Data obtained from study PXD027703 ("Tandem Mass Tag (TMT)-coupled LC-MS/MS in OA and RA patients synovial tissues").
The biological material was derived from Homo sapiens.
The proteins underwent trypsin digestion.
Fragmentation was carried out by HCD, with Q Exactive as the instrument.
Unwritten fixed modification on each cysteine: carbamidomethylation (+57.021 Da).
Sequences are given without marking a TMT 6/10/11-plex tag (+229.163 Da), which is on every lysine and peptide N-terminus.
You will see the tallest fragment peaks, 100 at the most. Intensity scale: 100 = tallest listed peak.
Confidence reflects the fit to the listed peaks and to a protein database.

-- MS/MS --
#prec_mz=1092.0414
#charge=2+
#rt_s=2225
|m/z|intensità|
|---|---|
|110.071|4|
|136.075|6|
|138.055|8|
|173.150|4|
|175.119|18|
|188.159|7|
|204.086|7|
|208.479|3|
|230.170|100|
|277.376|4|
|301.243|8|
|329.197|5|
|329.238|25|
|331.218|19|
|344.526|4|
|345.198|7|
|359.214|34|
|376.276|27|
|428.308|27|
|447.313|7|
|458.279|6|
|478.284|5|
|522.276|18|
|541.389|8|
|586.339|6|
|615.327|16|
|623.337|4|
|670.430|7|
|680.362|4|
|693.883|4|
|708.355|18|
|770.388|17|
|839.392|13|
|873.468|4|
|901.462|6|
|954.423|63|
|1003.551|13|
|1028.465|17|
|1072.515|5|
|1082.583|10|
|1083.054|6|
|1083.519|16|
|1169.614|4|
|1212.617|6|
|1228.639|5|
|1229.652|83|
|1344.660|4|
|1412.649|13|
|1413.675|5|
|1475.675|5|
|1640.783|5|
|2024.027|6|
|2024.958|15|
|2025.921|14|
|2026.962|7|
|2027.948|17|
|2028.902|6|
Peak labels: 175.119 = y1, 329.197 = y3, 1003.551 = y7, 1229.652 = y9, 615.327 = y9²⁺, 1344.660 = y10, 359.214 = b1, 522.276 = b2, 708.355 = b3, 839.392 = b4, 954.423 = b5, 1212.617 = y9-NH3, 331.218 = a1, 680.362 = a3, 1083.519 = precursor-NH3²⁺, 901.462 = internal-PEGEMK, 136.075 = Y immonium, 230.170 = tag ion
Top hit: EYWMDPEGEMKPGR
Match probability: 99%
PTMs: only the fixed ones; Calculated mass: 2182.0593 Da; Precursor error: +4.1 ppm; Protein match: Activated RNA polymerase II transcriptional coactivator p15 (SUB1, P53999); Position in protein: 87-100; Residues the ladder does not order: P6-E7, G8-K11, P12-G13